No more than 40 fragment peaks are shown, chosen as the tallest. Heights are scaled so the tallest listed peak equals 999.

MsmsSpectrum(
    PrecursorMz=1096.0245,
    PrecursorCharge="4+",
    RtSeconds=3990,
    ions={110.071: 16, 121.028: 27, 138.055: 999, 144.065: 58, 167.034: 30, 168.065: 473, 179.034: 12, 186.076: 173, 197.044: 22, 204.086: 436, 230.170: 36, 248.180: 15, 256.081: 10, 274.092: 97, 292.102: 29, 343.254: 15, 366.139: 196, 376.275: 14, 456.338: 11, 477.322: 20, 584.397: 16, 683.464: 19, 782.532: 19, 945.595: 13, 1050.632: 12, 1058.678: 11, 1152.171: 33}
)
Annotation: {"y1": 376.275, "y2": 477.322, "b1": 343.254, "b2": 456.338, "b3": 584.397, "b4": 683.464, "b5": 782.532, "b6": 945.595, "b7": 1058.678, "HexNAc fragment": 138.055, "HexNAc fragment": 144.065, "HexNAc-2H2O": 168.065, "HexNAc-H2O": 186.076, "HexNAc": 204.086, "NeuAc-H2O": 274.092, "NeuAc": 292.102, "HexHexNAc": 366.139, "Y0++": 1050.632, "Y1++": 1152.171, "Imm-H": 110.071, "tag ion": 230.170}
Best hit: (tmt)-LLQVVYLHSNN(HexNAc5Hex6NeuAc1)ITK(tmt) picked at isotope +2, 90%
Modifications: a TMT 6/10/11-plex tag on the N-terminus, an N-glycan of composition HexNAc5Hex6NeuAc1 on N11 and a TMT 6/10/11-plex tag on K14 | Elemental formula: C178[13C]8H306N28[15N]2O88 | Monoisotopic mass: 4378.0601 Da | Cleavages seen: 9 of 13 | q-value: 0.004 | Source protein: Biglycan (BGN, P21810) | Location: 301-314 | Organism: Homo sapiens | Precursor neutral mass: 4380.069 Da (M+2 peak) | Order taken from the database: H8-I12

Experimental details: Taxonomy: Homo sapiens. Peptides were produced with trypsin as the protease. Spectra from Q Exactive, fragmentation method HCD.